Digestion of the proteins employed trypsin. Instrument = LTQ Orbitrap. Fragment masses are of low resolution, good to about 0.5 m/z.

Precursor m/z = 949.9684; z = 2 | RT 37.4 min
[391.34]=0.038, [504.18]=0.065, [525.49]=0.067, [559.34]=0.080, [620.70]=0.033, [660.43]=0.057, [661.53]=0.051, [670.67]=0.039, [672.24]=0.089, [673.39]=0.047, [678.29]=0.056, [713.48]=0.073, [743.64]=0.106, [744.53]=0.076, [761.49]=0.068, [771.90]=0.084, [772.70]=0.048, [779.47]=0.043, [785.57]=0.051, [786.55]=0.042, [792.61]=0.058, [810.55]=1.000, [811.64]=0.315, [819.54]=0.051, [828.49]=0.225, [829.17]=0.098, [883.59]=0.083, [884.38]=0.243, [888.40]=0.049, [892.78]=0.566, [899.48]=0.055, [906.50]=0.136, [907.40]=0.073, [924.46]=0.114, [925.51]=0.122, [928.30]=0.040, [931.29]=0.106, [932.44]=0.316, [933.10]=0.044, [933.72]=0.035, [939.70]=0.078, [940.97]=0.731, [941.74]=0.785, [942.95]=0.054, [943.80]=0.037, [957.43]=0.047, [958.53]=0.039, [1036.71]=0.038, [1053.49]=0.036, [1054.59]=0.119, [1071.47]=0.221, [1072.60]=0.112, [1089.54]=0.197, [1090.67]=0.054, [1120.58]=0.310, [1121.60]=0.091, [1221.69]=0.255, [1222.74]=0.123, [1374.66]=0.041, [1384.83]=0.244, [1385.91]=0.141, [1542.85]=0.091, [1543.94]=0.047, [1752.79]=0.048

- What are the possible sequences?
  DQIGTYTYFPSTQLHK
Estimated confidence: 0.99

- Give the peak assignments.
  [(525.49, "y4"), (660.43, "b6-H2O"), (678.29, "b6"), (713.48, "y6"), (743.64, "y12 2+"), (761.49, "b7-H2O"), (771.90, "y13 2+"), (779.47, "b7"), (792.61, "y7-H2O"), (810.55, "y7"), (811.64, "y7 isotope"), (819.54, "y14-H2O 2+"), (828.49, "y14 2+"), (883.59, "y15-H2O 2+"), (892.78, "y15 2+"), (924.46, "b8-H2O"), (925.51, "b8-NH3"), (939.70, "y8-H2O"), (940.97, "parent-H2O 2+"), (957.43, "y8"), (1071.47, "b9-H2O"), (1072.60, "b9-H2O isotope"), (1089.54, "b9"), (1090.67, "b9 isotope"), (1120.58, "y9"), (1121.60, "y9 isotope"), (1221.69, "y10"), (1222.74, "y10 isotope"), (1374.66, "b12"), (1384.83, "y11"), (1385.91, "y11 isotope"), (1542.85, "y13"), (1543.94, "y13 isotope"), (1752.79, "b15")]